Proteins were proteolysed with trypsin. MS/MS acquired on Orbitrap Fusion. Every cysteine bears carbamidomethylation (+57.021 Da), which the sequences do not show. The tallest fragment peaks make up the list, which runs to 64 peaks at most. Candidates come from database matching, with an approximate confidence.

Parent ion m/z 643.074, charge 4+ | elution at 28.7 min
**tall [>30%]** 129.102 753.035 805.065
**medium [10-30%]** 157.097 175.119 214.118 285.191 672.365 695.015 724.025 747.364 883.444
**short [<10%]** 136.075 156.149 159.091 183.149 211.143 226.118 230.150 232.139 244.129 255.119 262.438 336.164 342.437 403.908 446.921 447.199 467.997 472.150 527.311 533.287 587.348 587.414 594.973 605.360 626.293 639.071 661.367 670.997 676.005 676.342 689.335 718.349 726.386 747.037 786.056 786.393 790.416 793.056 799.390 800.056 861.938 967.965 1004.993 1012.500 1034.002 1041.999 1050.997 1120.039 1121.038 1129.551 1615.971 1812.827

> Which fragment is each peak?
753.035 = y20+++, 129.102 = a2, 805.065 = y22+++, 724.025 = y19+++, 695.015 = y18+++, 157.097 = b2, 883.444 = y15-NH3++, 175.119 = y1, 214.118 = b3, 672.365 = y6, 159.091 = Imm-W, 605.360 = y10++, 786.393 = y21+++ iso1, 676.342 = y17+++ iso1, 676.005 = y17+++, 786.056 = y21+++, 661.367 = y11-NH3++, 594.973 = y15+++, 446.921 = y11+++, 1120.039 = y20-H2O++, 790.416 = y13-NH3++, 244.129 = internal GVS, 1004.993 = y17-NH3++, 527.311 = y9++, 226.118 = internal GVS-H2O, 403.908 = y10+++, 211.143 = internal PI, 183.149 = internal PI-CO

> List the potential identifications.
GVGVSSGGWGEEEERKPRPIGTER
Certainty: almost certain, 99%

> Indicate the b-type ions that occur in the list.
b2 and b3.

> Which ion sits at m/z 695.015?
At m/z 695.015 the ion is y18+++, which denotes the last 18 residues (GGWGEEEERKPRPIGTER), charge 3+.